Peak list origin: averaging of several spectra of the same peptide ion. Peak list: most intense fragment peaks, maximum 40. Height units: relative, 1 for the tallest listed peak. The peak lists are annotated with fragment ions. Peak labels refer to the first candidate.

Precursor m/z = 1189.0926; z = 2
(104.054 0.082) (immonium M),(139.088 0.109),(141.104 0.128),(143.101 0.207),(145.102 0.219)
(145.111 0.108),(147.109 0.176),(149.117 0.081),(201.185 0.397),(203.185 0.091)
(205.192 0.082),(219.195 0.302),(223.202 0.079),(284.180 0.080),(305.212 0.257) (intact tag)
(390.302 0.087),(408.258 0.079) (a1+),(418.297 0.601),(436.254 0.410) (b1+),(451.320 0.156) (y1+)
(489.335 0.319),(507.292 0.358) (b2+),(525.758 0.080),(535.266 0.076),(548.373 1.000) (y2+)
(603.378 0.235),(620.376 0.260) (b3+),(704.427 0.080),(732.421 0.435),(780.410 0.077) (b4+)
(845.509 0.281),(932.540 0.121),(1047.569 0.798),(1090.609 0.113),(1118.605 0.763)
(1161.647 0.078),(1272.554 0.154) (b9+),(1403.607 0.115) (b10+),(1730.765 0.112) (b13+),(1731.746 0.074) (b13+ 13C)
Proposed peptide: [iTRAQ8plex]-MAIC[Carbamidomethyl]GSC[Carbamidomethyl]GMMVNNVPK[iTRAQ8plex] (almost certain, 99%)
PTMs: an iTRAQ 8-plex tag on the N-terminus, carbamidomethylation on C4, carbamidomethylation on C7 and an iTRAQ 8-plex tag on K16; Elemental formula: C84[13C]14H169N27[15N]2O28S5; Calculated mass: 2376.1706 Da; Share of listed intensity explained: 34%; Cleavages seen: 9 of 15; Protein: Fumarate reductase iron-sulfur subunit (frdB, P0AC47); Residues: 60-75; Protein's organism: Escherichia coli; Residues whose order the peaks leave open: G5-M9, V11-N13

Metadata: The sample was sourced from Escherichia coli. Ions fragmented via HCD.